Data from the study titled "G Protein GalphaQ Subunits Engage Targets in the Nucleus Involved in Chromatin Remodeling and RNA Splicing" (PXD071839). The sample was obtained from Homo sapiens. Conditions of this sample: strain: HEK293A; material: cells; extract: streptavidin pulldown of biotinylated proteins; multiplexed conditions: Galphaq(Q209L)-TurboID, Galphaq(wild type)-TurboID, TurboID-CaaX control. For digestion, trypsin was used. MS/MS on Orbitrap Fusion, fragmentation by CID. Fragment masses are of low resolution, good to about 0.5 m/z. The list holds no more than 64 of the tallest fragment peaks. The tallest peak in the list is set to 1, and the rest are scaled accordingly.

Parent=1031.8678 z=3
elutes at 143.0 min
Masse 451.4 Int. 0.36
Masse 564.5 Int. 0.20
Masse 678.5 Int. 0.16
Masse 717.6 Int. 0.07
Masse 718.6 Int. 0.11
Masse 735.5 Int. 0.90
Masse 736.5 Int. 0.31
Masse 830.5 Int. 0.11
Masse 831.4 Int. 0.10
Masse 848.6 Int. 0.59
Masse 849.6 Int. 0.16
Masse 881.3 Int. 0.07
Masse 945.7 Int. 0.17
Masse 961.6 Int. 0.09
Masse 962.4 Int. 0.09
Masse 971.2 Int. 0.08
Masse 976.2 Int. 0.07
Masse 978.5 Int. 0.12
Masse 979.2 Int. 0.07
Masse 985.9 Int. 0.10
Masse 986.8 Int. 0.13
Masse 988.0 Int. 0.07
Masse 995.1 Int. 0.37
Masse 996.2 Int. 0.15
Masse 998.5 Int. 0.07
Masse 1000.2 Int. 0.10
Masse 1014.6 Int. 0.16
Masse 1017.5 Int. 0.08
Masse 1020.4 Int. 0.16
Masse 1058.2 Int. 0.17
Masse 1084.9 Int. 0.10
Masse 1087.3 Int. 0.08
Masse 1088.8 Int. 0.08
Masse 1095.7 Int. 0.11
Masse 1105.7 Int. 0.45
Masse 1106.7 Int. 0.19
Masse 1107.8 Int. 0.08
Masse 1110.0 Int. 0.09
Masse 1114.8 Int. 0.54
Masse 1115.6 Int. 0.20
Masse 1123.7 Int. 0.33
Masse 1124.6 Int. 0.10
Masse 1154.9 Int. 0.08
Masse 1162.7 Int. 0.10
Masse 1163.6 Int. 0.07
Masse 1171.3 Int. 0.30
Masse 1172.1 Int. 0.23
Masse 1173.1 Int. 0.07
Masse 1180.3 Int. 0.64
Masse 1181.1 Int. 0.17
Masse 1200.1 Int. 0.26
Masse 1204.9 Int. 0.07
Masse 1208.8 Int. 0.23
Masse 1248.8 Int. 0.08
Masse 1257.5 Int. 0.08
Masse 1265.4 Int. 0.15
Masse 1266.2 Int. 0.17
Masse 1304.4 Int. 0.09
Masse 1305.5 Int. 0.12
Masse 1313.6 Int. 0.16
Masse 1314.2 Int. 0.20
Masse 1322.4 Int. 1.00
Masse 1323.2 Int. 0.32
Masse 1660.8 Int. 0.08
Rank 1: ITNDAREDEMEENLTQVGSILGNLK(+304.21) (very strong)
Calculated monoisotopic mass: 3092.5620 Da
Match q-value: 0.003
Protein: Synaptosomal-associated protein 23 (SNAP23, O00161)
Location: 143-167
Protein's organism: Homo sapiens
Ion assignments: y1 (451.4), y2 (564.5), y3 (678.5), y4 (735.5), y5 (848.6), y6 (961.6), y8 (1105.7), y9 (1204.9), b14 (1660.8), b15²⁺ (881.3), b16²⁺ (945.7), b17²⁺ (995.1), b20²⁺ (1123.7), b21²⁺ (1180.3), b22²⁺ (1208.8), b23²⁺ (1265.4), b24²⁺ (1322.4), y4-NH3 (718.6), y5-H2O (830.5), y8-NH3 (1088.8), b17-H2O²⁺ (985.9), b18-H2O²⁺ (1014.6), b19-H2O²⁺ (1058.2), b20-H2O²⁺ (1114.8), b21-H2O²⁺ (1171.3), y4 13C (736.5), y5 13C (849.6), y8 13C (1106.7)